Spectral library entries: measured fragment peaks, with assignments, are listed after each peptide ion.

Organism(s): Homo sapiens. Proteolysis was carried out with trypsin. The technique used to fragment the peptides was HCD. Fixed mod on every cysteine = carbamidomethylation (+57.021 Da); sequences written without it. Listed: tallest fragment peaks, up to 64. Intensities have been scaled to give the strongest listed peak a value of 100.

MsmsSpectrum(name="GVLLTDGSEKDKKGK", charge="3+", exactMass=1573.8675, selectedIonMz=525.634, data=[(102.0559, 3, "E immonium"), (110.0721, 12), (113.0968, 2), (129.1028, 100, "a2"), (133.1279, 7), (137.1169, 6), (147.1133, 6, "y1"), (157.0978, 30, "b2"), (175.1195, 6), (181.1400, 3), (185.1279, 5), (199.1814, 19, "LL-CO internal"), (201.1244, 2), (204.1353, 10, "y2"), (225.1606, 3), (227.1768, 11, "LL internal"), (270.1820, 17, "b3"), (318.8674, 3), (320.8632, 3), (332.2312, 5, "y3"), (335.8892, 10), (337.8845, 29), (342.1683, 2), (390.8449, 3), (390.8734, 3), (408.8559, 11), (411.8645, 20), (412.8553, 6), (412.8771, 3), (413.8607, 97), (414.8538, 6), (425.2600, 3), (431.8712, 30), (432.8617, 3), (449.8117, 3), (453.1687, 3), (460.3263, 6, "y4"), (466.7416, 3), (467.1483, 8), (467.5984, 6), (467.9330, 6), (475.7578, 5), (479.7728, 5, "y9-H2O(2+)"), (488.7750, 11, "y9(2+)"), (495.1588, 3), (497.1580, 21), (505.8530, 3), (507.8472, 11), (527.2568, 6), (537.2825, 3, "y10-H2O(2+)"), (546.2913, 11, "y10(2+)"), (553.8110, 10), (562.5865, 3), (575.3524, 3, "y5"), (587.8095, 19, "y11-H2O(2+)"), (596.8145, 59, "y11(2+)"), (644.3511, 16, "y12-H2O(2+)"), (646.3528, 6), (653.3566, 66, "y12(2+)"), (700.8939, 14, "y13-H2O(2+)"), (709.8984, 73, "y13(2+)"), (733.3037, 2), (1091.5685, 3, "y10"), (1192.6155, 2, "y11")])
ID confidence: high

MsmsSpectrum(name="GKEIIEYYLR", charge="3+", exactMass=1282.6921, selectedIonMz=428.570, data=[(119.0491, 6), (120.0807, 26), (129.1022, 36), (130.0504, 4), (130.0649, 5), (130.0866, 4), (136.0756, 100, "Y immonium"), (147.1125, 5), (149.0443, 6), (156.1129, 5), (158.0921, 6, "y1-NH3"), (159.0920, 4), (169.0969, 4, "b2-NH3"), (170.0602, 4), (175.1189, 80, "y1"), (186.1234, 30, "b2"), (195.1129, 4), (196.0601, 5), (197.1287, 8), (199.1811, 4), (202.1071, 15), (208.9531, 48), (215.1383, 6, "EI-CO internal"), (221.0919, 8), (234.6620, 17), (240.0989, 4), (243.1343, 15, "EI internal"), (247.1071, 6), (249.0865, 28), (249.1596, 7), (257.1729, 21), (271.1751, 15), (285.0882, 13), (286.1389, 4), (288.2025, 52, "y2"), (296.1962, 6), (297.1552, 22, "b3-H2O"), (299.1382, 24, "YY-CO internal"), (313.0857, 5), (315.1659, 17, "b3"), (318.9220, 14), (327.1363, 7, "YY internal"), (341.0162, 28), (355.6746, 6), (356.2190, 4, "EII internal"), (359.0287, 62), (361.1970, 27), (369.6714, 15), (378.6762, 20), (399.2237, 5), (400.2572, 15), (410.2392, 17, "b4-H2O"), (416.2263, 4), (435.2454, 4), (451.2659, 93, "y3"), (508.2655, 50), (532.1096, 4), (539.2822, 5), (541.3353, 6, "b5"), (555.3845, 18), (614.3300, 97, "y4"), (725.3626, 23, "y5-H2O"), (743.3746, 26, "y5"), (1120.6693, 4)])
ID confidence: high